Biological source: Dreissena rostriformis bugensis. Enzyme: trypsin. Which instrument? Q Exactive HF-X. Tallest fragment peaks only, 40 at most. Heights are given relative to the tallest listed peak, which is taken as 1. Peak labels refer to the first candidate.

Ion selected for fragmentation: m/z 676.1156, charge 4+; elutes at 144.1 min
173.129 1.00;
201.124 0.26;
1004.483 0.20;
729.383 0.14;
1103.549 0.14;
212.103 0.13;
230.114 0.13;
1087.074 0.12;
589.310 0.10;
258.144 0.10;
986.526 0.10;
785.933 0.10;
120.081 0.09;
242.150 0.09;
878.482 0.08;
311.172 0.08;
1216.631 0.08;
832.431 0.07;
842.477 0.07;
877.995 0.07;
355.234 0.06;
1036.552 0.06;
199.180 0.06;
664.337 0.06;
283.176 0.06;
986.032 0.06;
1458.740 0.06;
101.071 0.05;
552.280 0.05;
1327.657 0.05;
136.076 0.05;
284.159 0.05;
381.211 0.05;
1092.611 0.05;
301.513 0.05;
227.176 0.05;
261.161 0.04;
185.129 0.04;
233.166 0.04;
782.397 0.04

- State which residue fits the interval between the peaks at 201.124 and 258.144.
  The separation is 57.020, consistent with glycine (G) at residue mass 57.021.

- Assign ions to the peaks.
  381.21 [y3], 589.31 [y5], 832.43 [y7], 1004.48 [y9], 1103.55 [y10], 552.28 [y10^2], 1216.63 [y11], 729.38 [y13^2], 785.93 [y14^2], 842.48 [y15^2], 878.00 [y16^2], 986.03 [y18^2], 1036.55 [y19^2], 1087.07 [y20^2], 201.12 [b2], 258.14 [b3], 1327.66 [y12-NH3], 664.34 [y12-NH3^2], 311.17 [b4-H2O], 173.13 [a2], 185.13 [int(AL)], 199.18 [int(LL-CO)], 212.10 [int(GAT-H2O)], 227.18 [int(LL)], 230.11 [int(GAT)], 242.15 [int(LQ)], 355.23 [int(LLQ)], 101.07 [imm. Q], 120.08 [imm. F], 986.53 [y18^2 iso1]

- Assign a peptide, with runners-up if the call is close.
  1. SIGATVTTSEALLLQLVGDKDHASFK (99%)

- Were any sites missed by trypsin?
  1, located after K20.

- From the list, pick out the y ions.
  y3, y5, y7, y9, y10, y11, y13, y14, y15, y16, y18, y19 and y20.

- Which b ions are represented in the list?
  b2 and b3.